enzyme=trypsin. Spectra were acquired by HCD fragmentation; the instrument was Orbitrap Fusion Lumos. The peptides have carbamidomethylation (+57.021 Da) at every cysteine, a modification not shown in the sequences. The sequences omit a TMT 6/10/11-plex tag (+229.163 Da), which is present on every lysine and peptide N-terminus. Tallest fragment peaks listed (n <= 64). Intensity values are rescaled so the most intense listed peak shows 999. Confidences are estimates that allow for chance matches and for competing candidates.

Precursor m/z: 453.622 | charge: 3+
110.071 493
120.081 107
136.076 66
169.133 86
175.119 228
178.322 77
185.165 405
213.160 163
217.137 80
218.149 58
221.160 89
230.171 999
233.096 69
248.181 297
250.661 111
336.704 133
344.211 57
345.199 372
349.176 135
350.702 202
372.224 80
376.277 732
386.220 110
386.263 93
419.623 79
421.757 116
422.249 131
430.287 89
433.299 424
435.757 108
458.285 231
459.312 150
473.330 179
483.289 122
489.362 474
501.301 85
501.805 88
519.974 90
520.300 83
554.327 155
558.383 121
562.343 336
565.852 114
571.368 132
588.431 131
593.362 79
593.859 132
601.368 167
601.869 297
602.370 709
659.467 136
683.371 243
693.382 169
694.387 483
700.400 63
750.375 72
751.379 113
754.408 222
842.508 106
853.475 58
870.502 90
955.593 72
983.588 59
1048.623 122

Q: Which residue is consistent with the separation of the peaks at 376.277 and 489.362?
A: The gap equals 113.085 and corresponds to leucine or isoleucine (L/I), which has a residue mass of 113.084.

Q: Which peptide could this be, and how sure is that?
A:
  NRAEAVLK | 0.99

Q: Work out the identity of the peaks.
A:
230.171,tag ion
250.661,b2 2+
344.211,b1
350.702,b4 2+
376.277,y1
386.220,b5 2+
435.757,b6 2+
483.289,b2-NH3
489.362,y2
554.327,b3-NH3
588.431,y3
659.467,y4
683.371,b4-NH3
700.400,b4
754.408,b5-NH3
842.508,a6
853.475,b6-NH3
870.502,b6
955.593,a7
983.588,b7

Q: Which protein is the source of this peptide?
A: Ubiquitin-like modifier-activating enzyme 6 (UBA6, A0AVT1), residues 117 to 124.

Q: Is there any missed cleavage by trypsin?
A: No cut occurred after R2, so the count is 1.

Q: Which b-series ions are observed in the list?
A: b1, b2, b4, b5, b6 and b7.